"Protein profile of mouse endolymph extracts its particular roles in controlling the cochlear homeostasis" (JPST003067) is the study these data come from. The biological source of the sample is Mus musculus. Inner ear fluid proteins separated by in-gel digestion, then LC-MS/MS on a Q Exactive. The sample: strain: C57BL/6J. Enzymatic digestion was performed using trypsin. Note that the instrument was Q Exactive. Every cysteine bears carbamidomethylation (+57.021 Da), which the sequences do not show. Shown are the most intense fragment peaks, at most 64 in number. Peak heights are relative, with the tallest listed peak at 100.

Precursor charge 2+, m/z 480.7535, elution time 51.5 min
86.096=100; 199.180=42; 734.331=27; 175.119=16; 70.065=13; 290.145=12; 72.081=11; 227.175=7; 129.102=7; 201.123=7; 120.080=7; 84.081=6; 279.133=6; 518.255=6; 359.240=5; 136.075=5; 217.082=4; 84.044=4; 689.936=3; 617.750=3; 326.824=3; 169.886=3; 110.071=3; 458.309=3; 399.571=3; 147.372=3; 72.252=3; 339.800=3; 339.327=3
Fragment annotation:
mz,ion
175.119,y1 +R
290.145,y2 +D
518.255,y4 +LD
734.331,y6 +SE
227.175,b2 +LI
199.180,a2
201.123,internal IS
217.082,internal SE
84.044,immonium E-H2O
86.096,immonium L/I
First choice: LISELDDR (confidence 0.90)
Chemical formula: C40H69N11O16 | Theoretical neutral mass: 959.4924 Da | Precursor mass error: +0.1 ppm | Backbone bonds with an ion: 4 of 7 | Species: Mus musculus | Precursor neutral mass: 959.492 Da | Order not fixed by the main ion series: S3-E4, L5-D6